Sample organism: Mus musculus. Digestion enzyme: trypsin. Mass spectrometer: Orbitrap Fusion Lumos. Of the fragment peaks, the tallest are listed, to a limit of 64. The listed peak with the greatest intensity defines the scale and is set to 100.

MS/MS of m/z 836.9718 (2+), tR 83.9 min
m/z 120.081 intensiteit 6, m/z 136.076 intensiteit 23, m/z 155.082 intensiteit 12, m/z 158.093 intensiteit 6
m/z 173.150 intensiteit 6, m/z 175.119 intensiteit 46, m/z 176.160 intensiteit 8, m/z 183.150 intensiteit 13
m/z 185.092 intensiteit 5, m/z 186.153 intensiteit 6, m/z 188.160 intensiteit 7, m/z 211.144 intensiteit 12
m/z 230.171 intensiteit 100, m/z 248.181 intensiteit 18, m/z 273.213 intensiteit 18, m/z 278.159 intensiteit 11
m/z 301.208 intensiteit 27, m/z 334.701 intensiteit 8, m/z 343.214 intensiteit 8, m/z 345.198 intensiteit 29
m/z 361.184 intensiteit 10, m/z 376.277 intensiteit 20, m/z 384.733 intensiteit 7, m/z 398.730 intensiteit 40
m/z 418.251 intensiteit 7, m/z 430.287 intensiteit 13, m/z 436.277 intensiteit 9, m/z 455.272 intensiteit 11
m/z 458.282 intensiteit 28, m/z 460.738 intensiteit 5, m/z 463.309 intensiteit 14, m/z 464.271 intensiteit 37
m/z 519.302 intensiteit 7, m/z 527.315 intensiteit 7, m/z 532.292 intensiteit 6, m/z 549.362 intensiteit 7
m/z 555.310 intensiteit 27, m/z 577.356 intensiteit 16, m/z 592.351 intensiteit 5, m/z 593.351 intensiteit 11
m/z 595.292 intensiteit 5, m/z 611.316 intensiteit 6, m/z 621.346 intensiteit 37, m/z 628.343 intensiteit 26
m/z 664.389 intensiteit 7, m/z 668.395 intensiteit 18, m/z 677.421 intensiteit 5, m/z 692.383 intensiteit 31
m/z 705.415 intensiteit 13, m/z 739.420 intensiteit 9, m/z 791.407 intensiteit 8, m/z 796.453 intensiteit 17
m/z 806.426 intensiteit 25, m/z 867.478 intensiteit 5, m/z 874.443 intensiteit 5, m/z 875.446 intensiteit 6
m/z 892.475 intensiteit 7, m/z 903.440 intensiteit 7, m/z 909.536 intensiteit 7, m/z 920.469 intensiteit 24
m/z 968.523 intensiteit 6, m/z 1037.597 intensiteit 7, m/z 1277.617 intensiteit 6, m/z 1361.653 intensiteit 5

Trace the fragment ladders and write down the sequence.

The precursor sits at m/z 836.9718 with charge 2+, so the neutral mass is 1671.929 Da.

y series (read from the C-terminus; start 19.018, water plus a proton):
y1 376.277: +357.259 = K(+229.16)
y2 463.309: +87.032 = S
y3 592.351: +129.042 = E
y4 739.420: +147.069 = F
y5 867.478: +128.058 = Q
y6 968.523: +101.045 = T
Final y -> MH+: 704.41 = residues left unassigned

We read the b series from the N-terminus, starting from a proton (1.007):
b1 301.208: +300.201 = A with the terminal +229.16
b2 464.271: +163.063 = Y
b3 577.356: +113.085 = L/I
b4 705.415: +128.059 = Q

Matched peptide: (tmt)-AYIQTQFESK(tmt). Calculated mass: 1671.924 Da. Note that the steps do not separate L from I.

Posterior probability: 0.99
Ion assignments: [(120.081, "immonium F"), (136.076, "immonium Y"), (230.171, "cleaved tag"), (273.213, "a1"), (301.208, "b1"), (376.277, "y1"), (436.277, "a2"), (463.309, "y2"), (464.271, "b2"), (549.362, "a3"), (577.356, "b3"), (592.351, "y3"), (677.421, "a4"), (705.415, "b4"), (739.420, "y4"), (867.478, "y5"), (968.523, "y6")]